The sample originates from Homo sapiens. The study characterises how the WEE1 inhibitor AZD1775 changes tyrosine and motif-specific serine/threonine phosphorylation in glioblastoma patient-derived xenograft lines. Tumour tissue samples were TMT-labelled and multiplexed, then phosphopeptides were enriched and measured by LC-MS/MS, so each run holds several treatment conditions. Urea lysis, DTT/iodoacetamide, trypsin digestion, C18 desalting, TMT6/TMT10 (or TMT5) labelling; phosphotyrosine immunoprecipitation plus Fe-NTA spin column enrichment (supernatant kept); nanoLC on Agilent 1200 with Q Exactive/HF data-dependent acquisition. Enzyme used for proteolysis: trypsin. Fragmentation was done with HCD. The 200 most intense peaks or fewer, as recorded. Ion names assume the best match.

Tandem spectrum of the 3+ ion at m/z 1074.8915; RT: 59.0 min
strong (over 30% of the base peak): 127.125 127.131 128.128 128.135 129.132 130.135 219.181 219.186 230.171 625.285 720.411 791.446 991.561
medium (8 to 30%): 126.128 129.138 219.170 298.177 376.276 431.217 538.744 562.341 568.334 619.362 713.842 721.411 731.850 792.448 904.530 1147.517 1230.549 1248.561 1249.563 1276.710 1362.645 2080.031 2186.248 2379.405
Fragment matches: 376.28: y1 +K[+229.1629]; 562.34: y3 +GE; 619.36: y4 +G; 720.41: y5 +T; 791.45: y6 +A; 904.53: y7 +L; 991.56: y8 +S; 1276.71: y10 +WV; 1147.52: b8; 1248.56: b9 +T; 1230.55: b9-H2O; 230.17: cleaved tag; 126.13: tag reporter; 127.13: tag reporter; 127.13: tag reporter; 128.13: tag reporter; 128.14: tag reporter; 129.13: tag reporter; 129.14: tag reporter; 130.14: tag reporter; 721.41: y5 13C; 792.45: y6 13C; 1249.56: b9 13C
Putative peptide: [+229.1629]-MQDLDEDATLTQLATAWVSLATGGEK[+229.1629]
Match probability: 90%
PTMs: a TMT 6/10/11-plex tag on the N-terminus and a TMT 6/10/11-plex tag on K26; Chemical formula: C134[13C]8H230N32[15N]2O48S; Calculated mass: 3221.6532 Da; Precursor error: -0.2 ppm; Explained intensity: 69%; Bond coverage: 10 of 25; Protein match: Coatomer subunit epsilon (COPE, O14579); Organism: Homo sapiens